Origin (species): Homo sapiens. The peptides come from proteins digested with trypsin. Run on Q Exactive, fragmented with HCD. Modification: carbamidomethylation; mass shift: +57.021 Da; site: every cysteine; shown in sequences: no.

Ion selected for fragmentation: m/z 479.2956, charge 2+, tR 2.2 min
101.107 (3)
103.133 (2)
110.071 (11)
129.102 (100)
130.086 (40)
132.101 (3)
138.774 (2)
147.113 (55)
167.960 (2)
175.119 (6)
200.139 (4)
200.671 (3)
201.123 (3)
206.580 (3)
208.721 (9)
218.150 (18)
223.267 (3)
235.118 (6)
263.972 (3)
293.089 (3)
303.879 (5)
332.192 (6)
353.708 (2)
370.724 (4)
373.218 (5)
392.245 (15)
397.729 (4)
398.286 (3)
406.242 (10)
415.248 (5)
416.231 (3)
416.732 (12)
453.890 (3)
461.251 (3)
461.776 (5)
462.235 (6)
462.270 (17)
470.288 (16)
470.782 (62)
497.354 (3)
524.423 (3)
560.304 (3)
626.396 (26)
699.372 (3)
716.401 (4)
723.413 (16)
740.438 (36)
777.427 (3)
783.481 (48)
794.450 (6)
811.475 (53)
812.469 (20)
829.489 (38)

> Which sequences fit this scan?
KLRVENAK
Certainty: very strong

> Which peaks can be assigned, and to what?
147.113 y_1 | 218.150 y_2 | 332.192 y_3 | 560.304 y_5 | 716.401 y_6 | 829.489 y_7 | 415.248 y_7 2+ | 398.286 b_3 | 497.354 b_4 | 626.396 b_5 | 740.438 b_6 | 370.724 b_6 2+ | 811.475 b_7 | 406.242 b_7 2+ | 129.102 y_1-H2O | 130.086 y_1-NH3 | 200.139 y_2-H2O | 201.123 y_2-NH3 | 699.372 y_6-NH3 | 812.469 y_7-NH3 | 723.413 b_6-NH3 | 794.450 b_7-NH3 | 397.729 b_7-NH3 2+ | 101.107 a_1 | 783.481 a_7 | 470.288 precursor-H2O 2+ | 470.782 precursor-NH3 2+

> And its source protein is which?
Aminoacyl tRNA synthase complex-interacting multifunctional protein 1 (AIMP1, Q12904), residues 47 to 54.

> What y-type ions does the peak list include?
y1, y2, y3, y5, y6 and y7.

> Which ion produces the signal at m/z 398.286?
The signal at m/z 398.286 is annotated b_3: the first 3 residues (KLR), charge 1+.